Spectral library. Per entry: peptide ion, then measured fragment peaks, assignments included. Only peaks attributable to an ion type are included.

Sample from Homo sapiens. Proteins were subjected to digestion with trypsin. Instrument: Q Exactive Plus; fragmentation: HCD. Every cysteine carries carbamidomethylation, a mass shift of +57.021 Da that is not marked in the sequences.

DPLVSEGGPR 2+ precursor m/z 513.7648
175.119 = 259 y1
185.092 = 179 a2
213.087 = 290 b2
326.172 = 371 b3
386.216 = 118 y4
456.248 = 129 y9 2+
602.287 = 999 y6
701.357 = 819 y7
814.445 = 207 y8
Match probability: 0.99

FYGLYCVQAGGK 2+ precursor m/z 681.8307
120.081 = 722 immonium F
129.102 = 360 y1-H2O
130.087 = 82 y1-NH3
136.076 = 806 immonium Y
143.118 = 105 int GL-CO
147.113 = 162 y1
171.112 = 79 int GL
261.156 = 80 y3
283.144 = 999 a2
311.139 = 234 b2
332.196 = 101 y4
334.178 = 96 int YGL
368.160 = 524 b3
460.252 = 165 y5
559.318 = 170 y6
719.345 = 406 y7
882.414 = 788 y8
995.502 = 142 y9
1052.518 = 852 y10
Match probability: 0.99